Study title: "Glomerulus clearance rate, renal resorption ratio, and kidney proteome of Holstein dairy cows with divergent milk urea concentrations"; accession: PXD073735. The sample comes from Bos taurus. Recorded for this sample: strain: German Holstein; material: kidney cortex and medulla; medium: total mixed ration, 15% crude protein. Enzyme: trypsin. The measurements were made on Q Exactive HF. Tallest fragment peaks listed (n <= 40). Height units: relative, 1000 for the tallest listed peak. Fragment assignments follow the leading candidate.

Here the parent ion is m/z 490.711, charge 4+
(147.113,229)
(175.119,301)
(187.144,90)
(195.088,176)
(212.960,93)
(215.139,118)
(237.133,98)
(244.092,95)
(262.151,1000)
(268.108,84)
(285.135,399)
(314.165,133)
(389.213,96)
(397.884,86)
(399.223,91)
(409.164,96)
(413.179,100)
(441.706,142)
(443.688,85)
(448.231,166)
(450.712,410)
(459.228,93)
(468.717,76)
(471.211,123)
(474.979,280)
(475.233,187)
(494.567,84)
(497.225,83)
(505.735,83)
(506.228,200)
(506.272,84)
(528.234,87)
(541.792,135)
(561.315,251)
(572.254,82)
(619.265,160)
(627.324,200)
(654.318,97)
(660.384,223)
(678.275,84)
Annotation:
ion	m/z
y1	175.119
b2	285.135
y5^2	314.165
y3	389.213
b7^2	409.164
y8-H2O^2	441.706
y8^2	450.712
b3	471.211
y9-H2O^2	505.735
y9-NH3^2	506.228
b4	528.234
y10^2	572.254
y5	627.324
Call: FHWGSSDDQGSEHTVDR [firm]
Modified residues: none | Bond coverage: 8 of 16 | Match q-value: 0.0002 | Protein match: Carbonic anhydrase 2 (CA2, P00921) | Location: 95-111 | Taxon: Bos taurus | Termini: one end was not made by the enzyme | Order taken from the database: F1-H2, S5-D7, D8-Q9, G10-E12, H13-T14, V15-D16